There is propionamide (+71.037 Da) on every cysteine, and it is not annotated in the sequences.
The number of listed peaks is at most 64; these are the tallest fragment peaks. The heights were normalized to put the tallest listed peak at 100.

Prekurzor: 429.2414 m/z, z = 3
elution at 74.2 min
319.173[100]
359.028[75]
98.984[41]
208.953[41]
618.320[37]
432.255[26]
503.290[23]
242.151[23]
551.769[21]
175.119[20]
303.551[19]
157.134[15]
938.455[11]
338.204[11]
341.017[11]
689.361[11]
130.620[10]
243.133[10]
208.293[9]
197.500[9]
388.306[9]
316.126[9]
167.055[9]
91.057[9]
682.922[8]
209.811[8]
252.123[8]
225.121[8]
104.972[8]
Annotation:
y1: 175.12
y3: 319.17
y4: 432.26
y5: 503.29
y6: 618.32
y7: 689.36
b2: 243.13
b2-H2O: 225.12
b3-H2O: 338.20
int(LQ): 242.15
Top hit: ELLQLADALGSR (99%)
Calculated mass: 1284.7038 Da; Explained intensity: 45%; Cleavages seen: 7 of 11; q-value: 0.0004; Observed mass: 1284.702 Da; Order not fixed by the main ion series: E1-L2, L3-L5, G10-S11

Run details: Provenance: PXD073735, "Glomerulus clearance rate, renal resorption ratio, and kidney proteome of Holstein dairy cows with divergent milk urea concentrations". Species of origin: Bos taurus. Sample details: strain: German Holstein; material: kidney cortex and medulla; medium: total mixed ration, 15% crude protein. Enzyme: trypsin. The data come from Q Exactive HF.